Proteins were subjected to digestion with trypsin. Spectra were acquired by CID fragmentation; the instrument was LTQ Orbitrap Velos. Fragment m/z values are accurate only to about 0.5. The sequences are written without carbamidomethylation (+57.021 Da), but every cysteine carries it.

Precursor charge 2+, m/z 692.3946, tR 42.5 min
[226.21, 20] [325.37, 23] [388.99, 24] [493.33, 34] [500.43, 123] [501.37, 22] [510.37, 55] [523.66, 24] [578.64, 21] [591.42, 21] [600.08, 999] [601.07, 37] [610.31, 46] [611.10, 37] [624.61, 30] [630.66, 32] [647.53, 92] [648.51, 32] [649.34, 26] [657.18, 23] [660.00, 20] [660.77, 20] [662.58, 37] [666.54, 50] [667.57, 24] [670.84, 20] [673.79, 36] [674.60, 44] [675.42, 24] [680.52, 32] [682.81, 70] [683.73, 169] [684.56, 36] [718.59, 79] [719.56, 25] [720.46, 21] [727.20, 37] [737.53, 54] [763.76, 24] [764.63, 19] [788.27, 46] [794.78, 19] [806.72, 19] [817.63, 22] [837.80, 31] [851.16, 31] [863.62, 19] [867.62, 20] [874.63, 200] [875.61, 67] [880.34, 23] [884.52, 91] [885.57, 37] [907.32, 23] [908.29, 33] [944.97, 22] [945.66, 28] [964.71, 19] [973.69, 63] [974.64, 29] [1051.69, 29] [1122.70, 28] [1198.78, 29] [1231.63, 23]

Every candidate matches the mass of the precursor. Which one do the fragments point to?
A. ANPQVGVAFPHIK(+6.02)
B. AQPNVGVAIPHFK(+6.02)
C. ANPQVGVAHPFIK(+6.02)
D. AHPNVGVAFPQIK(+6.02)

ANPQVGVAFPHIK(+6.02), labeled A. Totals of matched b and y ions: 14 for A, 10 for B, 12 for C and 4 for D.

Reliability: 99%
Peak identities: 500.43 y4; 647.53 y5 +F; 718.59 y6 +A; 817.63 y7 +V; 874.63 y8 +G; 973.69 y9 +V; 1198.78 y11 +PQ; 600.08 y11++; 510.37 b5; 666.54 b7 +GV; 737.53 b8 +A; 884.52 b9 +F; 493.33 b5-NH3; 867.62 b9-NH3; 683.73 prec-H2O++; 501.37 y4 13C; 667.57 b7 13C; 875.61 y8 13C; 885.57 b9 13C; 974.64 y9 13C